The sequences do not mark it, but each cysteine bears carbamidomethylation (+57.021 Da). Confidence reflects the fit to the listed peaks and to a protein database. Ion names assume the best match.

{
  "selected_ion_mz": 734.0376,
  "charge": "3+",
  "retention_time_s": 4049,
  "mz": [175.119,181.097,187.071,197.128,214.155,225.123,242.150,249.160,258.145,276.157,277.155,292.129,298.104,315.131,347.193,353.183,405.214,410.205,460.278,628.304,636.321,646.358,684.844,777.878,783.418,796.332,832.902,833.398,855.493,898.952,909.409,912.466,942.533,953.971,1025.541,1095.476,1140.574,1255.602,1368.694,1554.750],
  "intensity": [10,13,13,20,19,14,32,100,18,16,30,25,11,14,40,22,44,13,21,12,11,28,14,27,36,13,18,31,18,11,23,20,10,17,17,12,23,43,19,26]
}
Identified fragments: 276.157 (y2); 347.193 (y3); 460.278 (y4); 783.418 (y6); 912.466 (y7); 1025.541 (y8); 1140.574 (y9); 1255.602 (y10); 628.304 (y10^2+); 1368.694 (y11); 684.844 (y11^2+); 277.155 (b2); 405.214 (b3); 646.358 (b5); 1554.750 (b13); 777.878 (b13^2+); 258.145 (y2-18); 832.902 (y14-18^2+); 833.398 (y14-17^2+); 953.971 (b16-18^2+); 249.160 (a2); 187.071 (internal GE); 214.155 (internal QL-28); 242.150 (internal QL); 292.129 (internal YQ); 315.131 (internal QGE)
Peptide: LYQLQGEIDDLEHWIAQ[+0.9840]K 0.99
Modified residues: deamidation on Q17 | Chemical formula: C100H150N24O32 | Explained intensity: 78%

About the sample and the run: Protease used: trypsin. The instrument was Orbitrap Fusion Lumos.